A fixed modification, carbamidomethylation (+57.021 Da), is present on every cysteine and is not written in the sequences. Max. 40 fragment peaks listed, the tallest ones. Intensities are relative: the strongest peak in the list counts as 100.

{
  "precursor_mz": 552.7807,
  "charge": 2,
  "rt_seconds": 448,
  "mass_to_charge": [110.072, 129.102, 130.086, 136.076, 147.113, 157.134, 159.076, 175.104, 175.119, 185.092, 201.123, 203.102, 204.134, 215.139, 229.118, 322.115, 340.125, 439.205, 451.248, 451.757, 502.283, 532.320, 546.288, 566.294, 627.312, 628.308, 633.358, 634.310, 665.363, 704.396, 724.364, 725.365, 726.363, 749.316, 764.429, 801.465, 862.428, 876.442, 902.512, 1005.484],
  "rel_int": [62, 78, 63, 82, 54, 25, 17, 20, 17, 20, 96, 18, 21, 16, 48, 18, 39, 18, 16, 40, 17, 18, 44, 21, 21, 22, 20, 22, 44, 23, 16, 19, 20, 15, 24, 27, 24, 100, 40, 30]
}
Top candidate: VEGDATTNLGK
Certainty: firm, 99%
Alternatives: -
Elemental formula: C45H77N13O19
Precursor mass error: +0.9 ppm
Backbone bonds with an ion: 6 of 10
From protein: Acetolactate synthase catalytic subunit, mitochondrial (ILV2, P07342)
Position in protein: 423-433
Taxon: Saccharomyces cerevisiae
Measured neutral mass: 1103.547 Da
Specificity: one end was not made by the enzyme
Order taken from the database: G3-D4, T6-L9
Fragment annotation:
  876.442 y9
  201.123 a2
  129.102 y1-H2O
  130.086 y1-NH3
  147.113 y1
  229.118 b2
  1005.484 y10
  704.396 y7
  204.134 y2
  633.358 y6

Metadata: Taxon: Saccharomyces cerevisiae. Digestion of the proteins employed trypsin. The instrument was Q Exactive HF, and the fragmentation method was HCD.